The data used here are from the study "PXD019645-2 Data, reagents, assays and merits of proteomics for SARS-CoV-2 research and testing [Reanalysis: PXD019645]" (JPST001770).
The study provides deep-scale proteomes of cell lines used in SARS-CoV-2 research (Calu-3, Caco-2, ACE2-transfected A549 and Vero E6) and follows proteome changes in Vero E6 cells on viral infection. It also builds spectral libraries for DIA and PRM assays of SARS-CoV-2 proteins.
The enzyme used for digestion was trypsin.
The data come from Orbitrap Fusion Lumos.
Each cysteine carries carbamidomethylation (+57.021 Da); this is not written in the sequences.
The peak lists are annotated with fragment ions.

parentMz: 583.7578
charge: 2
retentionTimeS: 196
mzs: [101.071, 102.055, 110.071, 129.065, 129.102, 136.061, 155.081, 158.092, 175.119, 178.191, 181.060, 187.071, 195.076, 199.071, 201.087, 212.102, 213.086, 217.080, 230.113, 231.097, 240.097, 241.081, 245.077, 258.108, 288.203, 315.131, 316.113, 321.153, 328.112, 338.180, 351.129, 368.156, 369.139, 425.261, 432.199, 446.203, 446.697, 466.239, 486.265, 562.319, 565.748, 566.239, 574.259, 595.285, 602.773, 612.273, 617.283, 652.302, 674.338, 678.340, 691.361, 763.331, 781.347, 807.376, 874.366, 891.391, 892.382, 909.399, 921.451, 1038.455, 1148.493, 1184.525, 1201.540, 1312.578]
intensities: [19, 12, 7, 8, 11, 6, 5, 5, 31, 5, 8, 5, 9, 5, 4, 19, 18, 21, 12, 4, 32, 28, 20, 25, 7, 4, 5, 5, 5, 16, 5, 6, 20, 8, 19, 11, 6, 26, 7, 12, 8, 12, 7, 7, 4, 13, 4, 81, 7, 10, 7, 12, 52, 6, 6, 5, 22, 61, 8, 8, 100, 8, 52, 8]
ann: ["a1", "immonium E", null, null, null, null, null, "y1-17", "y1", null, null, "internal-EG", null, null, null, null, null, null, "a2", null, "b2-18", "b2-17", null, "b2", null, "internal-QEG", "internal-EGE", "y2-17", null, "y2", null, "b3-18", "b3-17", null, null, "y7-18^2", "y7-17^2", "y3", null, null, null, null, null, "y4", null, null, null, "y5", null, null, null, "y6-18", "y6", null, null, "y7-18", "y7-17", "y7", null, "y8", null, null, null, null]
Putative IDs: {"QEQEGEQYR": 0.99}
Mods: none; Elemental formula: C47H71N15O20; Calculated mass: 1165.5000 Da; Intensity explained: 52%; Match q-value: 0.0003; Precursor neutral mass: 1165.501 Da; Order not fixed by the main ion series: none